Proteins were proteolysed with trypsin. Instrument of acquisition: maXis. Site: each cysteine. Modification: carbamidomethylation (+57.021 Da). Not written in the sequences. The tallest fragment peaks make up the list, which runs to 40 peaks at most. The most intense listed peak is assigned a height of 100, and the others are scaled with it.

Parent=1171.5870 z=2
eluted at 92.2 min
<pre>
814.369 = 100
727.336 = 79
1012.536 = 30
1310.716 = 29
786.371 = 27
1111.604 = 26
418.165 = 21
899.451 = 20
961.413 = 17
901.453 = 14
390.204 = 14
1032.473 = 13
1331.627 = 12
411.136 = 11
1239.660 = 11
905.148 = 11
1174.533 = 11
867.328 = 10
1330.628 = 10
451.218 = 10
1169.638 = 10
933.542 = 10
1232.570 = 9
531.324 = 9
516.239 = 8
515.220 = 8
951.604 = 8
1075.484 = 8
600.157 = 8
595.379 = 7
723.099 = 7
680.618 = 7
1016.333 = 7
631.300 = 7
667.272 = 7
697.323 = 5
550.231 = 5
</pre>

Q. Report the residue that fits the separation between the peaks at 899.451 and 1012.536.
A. The match is leucine or isoleucine (L/I): gap 113.085, residue mass 113.084.

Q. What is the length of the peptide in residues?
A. Length: 22 residues.

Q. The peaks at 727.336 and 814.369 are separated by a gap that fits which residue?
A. The interval measures 87.033 and matches serine (S), residue mass 87.032.

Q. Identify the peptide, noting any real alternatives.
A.
1) (ac)-M(ox)DLPSLALIVGAAAFSPNPDER (99%)

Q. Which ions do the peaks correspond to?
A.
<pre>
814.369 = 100 y7
727.336 = 79 y6
1012.536 = 30 b9
1310.716 = 29 b13
786.371 = 27 b7
1111.604 = 26 b10
418.165 = 21 b3
899.451 = 20 b8
961.413 = 17 ?
901.453 = 14 ?
390.204 = 14 ?
1032.473 = 13 y9
1331.627 = 12 y13 13C
411.136 = 11 ?
1239.660 = 11 b12
905.148 = 11 ?
1174.533 = 11 y11
867.328 = 10 ?
1330.628 = 10 y13
451.218 = 10 b4-CH4SO
1169.638 = 10 ?
933.542 = 10 ?
1232.570 = 9 ?
531.324 = 9 ?
516.239 = 8 y4
515.220 = 8 b4
951.604 = 8 ?
1075.484 = 8 ?
600.157 = 8 ?
595.379 = 7 internal PSLALI
723.099 = 7 ?
680.618 = 7 ?
1016.333 = 7 ?
631.300 = 7 ?
667.272 = 7 ?
697.323 = 5 b6-H2O
550.231 = 5 ?
</pre>